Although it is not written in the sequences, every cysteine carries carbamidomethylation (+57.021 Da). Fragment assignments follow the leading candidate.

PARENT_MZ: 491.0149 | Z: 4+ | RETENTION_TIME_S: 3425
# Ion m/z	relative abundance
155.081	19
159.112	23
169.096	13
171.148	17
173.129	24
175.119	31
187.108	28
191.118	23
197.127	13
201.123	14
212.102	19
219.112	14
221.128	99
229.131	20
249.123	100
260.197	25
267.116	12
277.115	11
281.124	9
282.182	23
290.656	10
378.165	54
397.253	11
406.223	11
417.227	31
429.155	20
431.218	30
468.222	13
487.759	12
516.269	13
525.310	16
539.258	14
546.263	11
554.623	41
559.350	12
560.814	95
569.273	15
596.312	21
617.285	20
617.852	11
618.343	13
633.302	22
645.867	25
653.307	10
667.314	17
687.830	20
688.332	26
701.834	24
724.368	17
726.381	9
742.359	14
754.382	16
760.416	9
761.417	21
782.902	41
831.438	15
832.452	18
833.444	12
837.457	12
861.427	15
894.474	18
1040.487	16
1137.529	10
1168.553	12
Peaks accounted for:
260.197	y2
397.253	y3
525.310	y4
560.814	y10(2+)
645.867	y12(2+)
754.382	y14(2+)
831.438	y16(2+)
554.623	y16(3+)
187.108	b2
782.902	b16(2+)
169.096	b2-H2O
282.182	b3-H2O
653.307	b7-H2O
159.112	a2
212.102	internal PGG
429.155	internal PGGCG
Best candidate: VSLPGGCGIGARPVDQHIK
Conf.: fairly high, 90%
Precursor mass error: -0.4 ppm
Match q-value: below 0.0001
Protein: UDP-N-acetylglucosamine 1-carboxyvinyltransferase (murA, Q1LIA4)
Location: 110-128
Residues the ladder does not order: V1-S2, P4-G5, G6-C7, G8-I9, G10-D15, I18-K19

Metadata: The sample material stems from Cupriavidus metallidurans CH34. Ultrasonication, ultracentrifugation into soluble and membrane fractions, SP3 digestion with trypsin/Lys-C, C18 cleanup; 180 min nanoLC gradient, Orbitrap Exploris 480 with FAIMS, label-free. Sample details: medium: Tris-buffered mineral salt medium with sodium gluconate. Digested with trypsin. For these measurements the instrument was Orbitrap Exploris 480 and fragmentation was done by HCD.